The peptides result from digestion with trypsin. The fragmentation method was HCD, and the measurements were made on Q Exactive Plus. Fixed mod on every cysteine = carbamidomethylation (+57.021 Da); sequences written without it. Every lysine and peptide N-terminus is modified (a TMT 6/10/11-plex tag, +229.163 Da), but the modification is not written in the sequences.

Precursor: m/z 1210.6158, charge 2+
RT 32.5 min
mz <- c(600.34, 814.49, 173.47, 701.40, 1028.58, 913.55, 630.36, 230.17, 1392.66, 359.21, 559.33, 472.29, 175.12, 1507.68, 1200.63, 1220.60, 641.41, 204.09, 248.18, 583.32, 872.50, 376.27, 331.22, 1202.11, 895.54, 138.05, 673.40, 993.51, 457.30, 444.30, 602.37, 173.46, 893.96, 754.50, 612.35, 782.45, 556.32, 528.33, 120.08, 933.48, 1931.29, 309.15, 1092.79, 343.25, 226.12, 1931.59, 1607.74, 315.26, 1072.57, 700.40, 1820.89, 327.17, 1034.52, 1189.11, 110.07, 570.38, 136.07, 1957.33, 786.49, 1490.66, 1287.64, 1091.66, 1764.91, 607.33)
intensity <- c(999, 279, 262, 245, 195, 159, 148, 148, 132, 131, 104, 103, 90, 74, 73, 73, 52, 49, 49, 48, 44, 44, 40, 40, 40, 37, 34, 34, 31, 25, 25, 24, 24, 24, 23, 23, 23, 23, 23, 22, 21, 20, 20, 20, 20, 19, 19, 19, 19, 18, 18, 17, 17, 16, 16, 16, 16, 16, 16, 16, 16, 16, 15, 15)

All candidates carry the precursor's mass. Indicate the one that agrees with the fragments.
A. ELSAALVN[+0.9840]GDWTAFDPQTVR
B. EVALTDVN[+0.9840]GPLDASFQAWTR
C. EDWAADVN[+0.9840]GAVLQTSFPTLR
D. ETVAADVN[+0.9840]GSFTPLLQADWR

A: ELSAALVN[+0.9840]GDWTAFDPQTVR.

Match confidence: very high, 99%
Identified fragments: 175.12 = y1 +R, 600.34 = y5, 933.48 = y8 +AFD, 1034.52 = y9 +T, 1220.60 = y10 +W, 1392.66 = y12 +GD, 1507.68 = y13 +N[+0.9840], 359.21 = b1 +E, 472.29 = b2 +L, 559.33 = b3 +S, 630.36 = b4 +A, 701.40 = b5 +A, 814.49 = b6 +L, 913.55 = b7 +V, 1028.58 = b8 +N[+0.9840], 1200.63 = b10 +GD, 1820.89 = b15, 583.32 = y5-NH3, 1490.66 = y13-NH3, 612.35 = b4-H2O, 895.54 = b7-H2O, 331.22 = a1, 444.30 = a2, 602.37 = a4, 673.40 = a5, 786.49 = a6, 1202.11 = precursor-NH3++, 226.12 = int(PQ), 309.15 = int(PQT-H2O), 327.17 = int(PQT), 120.08 = imm. F, 230.17 = whole tag